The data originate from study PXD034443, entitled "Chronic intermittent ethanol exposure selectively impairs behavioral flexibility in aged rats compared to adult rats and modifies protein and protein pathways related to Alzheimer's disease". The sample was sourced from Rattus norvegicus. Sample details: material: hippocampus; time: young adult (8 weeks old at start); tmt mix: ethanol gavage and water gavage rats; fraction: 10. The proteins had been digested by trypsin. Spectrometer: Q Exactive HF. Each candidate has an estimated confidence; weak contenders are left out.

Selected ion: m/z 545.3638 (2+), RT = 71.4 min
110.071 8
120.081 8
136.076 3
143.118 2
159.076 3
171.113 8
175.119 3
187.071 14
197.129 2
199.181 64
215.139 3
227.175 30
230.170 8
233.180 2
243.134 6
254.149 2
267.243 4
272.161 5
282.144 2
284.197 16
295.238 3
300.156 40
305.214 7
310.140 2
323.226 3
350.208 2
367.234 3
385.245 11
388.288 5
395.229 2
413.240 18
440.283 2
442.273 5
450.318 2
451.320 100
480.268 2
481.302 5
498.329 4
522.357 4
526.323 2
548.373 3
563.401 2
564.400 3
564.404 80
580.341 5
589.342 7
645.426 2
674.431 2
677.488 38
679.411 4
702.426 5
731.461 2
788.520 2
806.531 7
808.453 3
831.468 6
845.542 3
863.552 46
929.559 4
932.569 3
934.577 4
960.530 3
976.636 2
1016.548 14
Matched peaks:
451.320: y1
564.404: y2
677.488: y3
806.531: y4
863.552: y5
976.636: y6
227.175: b2
284.197: b3
413.240: b4
526.323: b5
788.520: y4-H2O
845.542: y5-H2O
395.229: b4-H2O
199.181: a2
385.245: a4
498.329: a5
143.118: int IG-CO
159.076: int GE-CO
171.113: int IG
187.071: int GE
215.139: int EL-CO
243.134: int EL
282.144: int IGE-H2O
300.156: int IGE
305.214: whole tag
Peptide call: IIGELLK(+304.21) (confidence 75%); or LLGELLK(+304.21) (confidence 20%)
Precursor neutral mass: 1088.713 Da